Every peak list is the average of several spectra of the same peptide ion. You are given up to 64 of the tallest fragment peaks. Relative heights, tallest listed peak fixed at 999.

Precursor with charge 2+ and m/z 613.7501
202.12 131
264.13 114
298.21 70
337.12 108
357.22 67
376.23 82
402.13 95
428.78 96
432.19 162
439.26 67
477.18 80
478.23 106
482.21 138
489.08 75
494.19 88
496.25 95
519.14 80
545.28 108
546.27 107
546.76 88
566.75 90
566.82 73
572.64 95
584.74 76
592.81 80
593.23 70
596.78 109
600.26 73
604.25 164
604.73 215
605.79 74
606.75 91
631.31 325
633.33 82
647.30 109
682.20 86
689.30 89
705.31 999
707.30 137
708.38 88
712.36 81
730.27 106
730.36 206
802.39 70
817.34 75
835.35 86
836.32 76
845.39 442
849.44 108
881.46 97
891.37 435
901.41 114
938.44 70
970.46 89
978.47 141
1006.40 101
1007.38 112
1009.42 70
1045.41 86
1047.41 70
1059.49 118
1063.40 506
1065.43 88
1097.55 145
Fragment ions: y3 +C[Carbamidomethyl]PR = 432.19 | y4 +L = 545.28 | y5 +C[Carbamidomethyl] = 705.31 | y7 +GE = 891.37 | y8 +D = 1006.40 | y9 +G = 1063.40 | b6 = 682.20 | y9-H2O = 1045.41 | prec-H2O^2+ = 604.73
Plausible peptides:
* YGDGEC[Carbamidomethyl]LC[Carbamidomethyl]PR (confidence 99%)
Modifications: carbamidomethylation on C6 and carbamidomethylation on C8; Monoisotopic mass: 1225.4856 Da; Cleavages seen: 6 of 9; Order not fixed by the main ion series: G4-E5, C8-R10

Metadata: Sample species: Zea mays. Fragmentation | CID.